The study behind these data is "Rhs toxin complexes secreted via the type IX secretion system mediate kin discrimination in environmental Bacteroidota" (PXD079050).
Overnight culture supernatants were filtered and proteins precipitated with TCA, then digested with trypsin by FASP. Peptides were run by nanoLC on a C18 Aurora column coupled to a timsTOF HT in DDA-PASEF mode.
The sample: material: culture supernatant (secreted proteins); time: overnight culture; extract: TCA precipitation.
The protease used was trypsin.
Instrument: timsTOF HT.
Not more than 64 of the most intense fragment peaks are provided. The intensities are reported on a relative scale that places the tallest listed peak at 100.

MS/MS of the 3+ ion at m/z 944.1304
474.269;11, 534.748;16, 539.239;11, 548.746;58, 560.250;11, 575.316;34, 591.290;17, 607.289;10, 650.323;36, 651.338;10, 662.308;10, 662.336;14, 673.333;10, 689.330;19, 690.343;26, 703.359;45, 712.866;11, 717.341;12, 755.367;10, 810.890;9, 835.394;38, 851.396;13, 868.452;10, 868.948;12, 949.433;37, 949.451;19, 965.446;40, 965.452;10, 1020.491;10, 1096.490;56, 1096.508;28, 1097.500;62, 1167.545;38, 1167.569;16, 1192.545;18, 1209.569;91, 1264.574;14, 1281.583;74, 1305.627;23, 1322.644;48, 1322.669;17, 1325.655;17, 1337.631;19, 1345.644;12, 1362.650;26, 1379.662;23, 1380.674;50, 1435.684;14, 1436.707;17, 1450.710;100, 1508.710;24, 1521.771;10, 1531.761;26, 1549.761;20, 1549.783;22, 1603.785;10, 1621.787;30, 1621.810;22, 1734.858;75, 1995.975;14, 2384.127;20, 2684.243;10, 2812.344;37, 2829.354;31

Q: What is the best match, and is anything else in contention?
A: GHLDNISNNMLIGAVNAFNMETNNVK - near certain, 99%

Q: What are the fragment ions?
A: 474.269 [y(4)+], 575.316 [y(5)+], 835.394 [y(7)+], 949.433 [y(8)+], 1096.508 [y(9)+], 1167.545 [y(10)+], 1281.583 [y(11)+], 1380.674 [y(12)+], 1508.710 [y(14)+], 1621.810 [y(15)+], 650.323 [b(6)+], 851.396 [b(8)+], 965.446 [b(9)+], 1096.490 [b(10)+], 548.746 [b(10)++], 1209.569 [b(11)+], 1322.644 [b(12)+], 1379.662 [b(13)+], 690.343 [b(13)++], 1450.710 [b(14)+], 1549.783 [b(15)+], 1734.858 [b(17)+], 1995.975 [b(19)+], 2684.243 [b(25)+], 1264.574 [y(11)-NH3+], 1603.785 [y(15)-H2O+], 1192.545 [b(11)-NH3+], 1305.627 [b(12)-NH3+], 1362.650 [b(13)-NH3+], 717.341 [b(14)-NH3++], 1531.761 [b(15)-H2O+], 1097.500 [b(10)+ isotope]

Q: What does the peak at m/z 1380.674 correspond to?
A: m/z 1380.674 corresponds to y(12)+, i.e. the last 12 residues (VNAFNMETNNVK), charge 1+.